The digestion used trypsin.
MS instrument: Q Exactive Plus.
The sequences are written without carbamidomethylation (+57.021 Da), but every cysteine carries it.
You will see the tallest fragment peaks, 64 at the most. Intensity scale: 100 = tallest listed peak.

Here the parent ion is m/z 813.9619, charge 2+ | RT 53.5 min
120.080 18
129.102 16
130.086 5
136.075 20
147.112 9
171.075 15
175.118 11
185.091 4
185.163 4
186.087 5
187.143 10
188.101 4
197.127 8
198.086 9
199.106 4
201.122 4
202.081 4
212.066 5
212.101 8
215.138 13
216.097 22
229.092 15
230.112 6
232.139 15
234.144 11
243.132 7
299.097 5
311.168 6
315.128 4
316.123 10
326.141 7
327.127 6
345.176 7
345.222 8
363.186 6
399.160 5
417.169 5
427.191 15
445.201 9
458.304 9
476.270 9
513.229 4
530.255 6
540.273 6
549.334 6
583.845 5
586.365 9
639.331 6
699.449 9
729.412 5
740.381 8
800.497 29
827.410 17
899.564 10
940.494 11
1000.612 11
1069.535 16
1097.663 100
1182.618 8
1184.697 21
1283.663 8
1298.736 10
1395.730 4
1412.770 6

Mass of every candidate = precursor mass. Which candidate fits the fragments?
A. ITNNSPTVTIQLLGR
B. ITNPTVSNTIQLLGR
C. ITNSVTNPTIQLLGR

A fits best. Count the b and y ions that match: 16 for A, 11 for B and 11 for C.

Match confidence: confident
Labelled peaks: 1097.66: y10, 800.50: y7, 216.10: int TN, 1184.70: y11, 229.09: int NN, 232.14: y2, 215.14: b2, 175.12: y1, 1000.61: y9, 187.14: a2, 1298.74: y12, 316.12: int NNS, 899.56: y8, 586.37: y5, 458.30: y4, 198.09: int TN-H2O, 699.45: y6, 345.22: y3, 197.13: b2-H2O, 530.26: b5, 311.17: b3-H2O, 549.33: y10 2+, 1412.77: y13, 417.17: int TNNS, 583.85: y11-H2O 2+, 188.10: int TN-CO, 199.11: int PT, 202.08: int NS, 201.12: int TV, 513.23: b5-NH3, 185.09: int SP